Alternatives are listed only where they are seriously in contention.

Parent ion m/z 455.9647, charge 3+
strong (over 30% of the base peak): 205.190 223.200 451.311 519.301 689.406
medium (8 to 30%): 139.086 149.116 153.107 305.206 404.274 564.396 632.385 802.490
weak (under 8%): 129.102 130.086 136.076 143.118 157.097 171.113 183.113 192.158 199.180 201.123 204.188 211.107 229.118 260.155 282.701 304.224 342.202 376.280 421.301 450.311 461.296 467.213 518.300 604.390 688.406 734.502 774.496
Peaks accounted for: 451.311 [y1] | 564.396 [y2] | 282.701 [y2 2+] | 734.502 [y4] | 404.274 [b1] | 519.301 [b2] | 632.385 [b3] | 689.406 [b4] | 802.490 [b5] | 376.280 [a1] | 604.390 [a3] | 774.496 [a5] | 143.118 [IG-CO internal] | 171.113 [IG internal]
Match: (+304.21)-VDIGLIK(+304.21)
Chance of being right: 99%
Mods: an iTRAQ 8-plex tag on the N-terminus and an iTRAQ 8-plex tag on K7; Formula: C49[13C]14H112N14[15N]2O16; Calculated monoisotopic mass: 1364.8853 Da; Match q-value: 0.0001; Residues the ladder does not order: none

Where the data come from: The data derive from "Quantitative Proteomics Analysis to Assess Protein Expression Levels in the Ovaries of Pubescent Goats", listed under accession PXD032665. Taxon: Capra hircus. Experimental condition: strain: Anhui white goat; material: ovary; itraq mix: prepubertal and pubertal ovaries. Digested with trypsin. Measured on Q Exactive HF.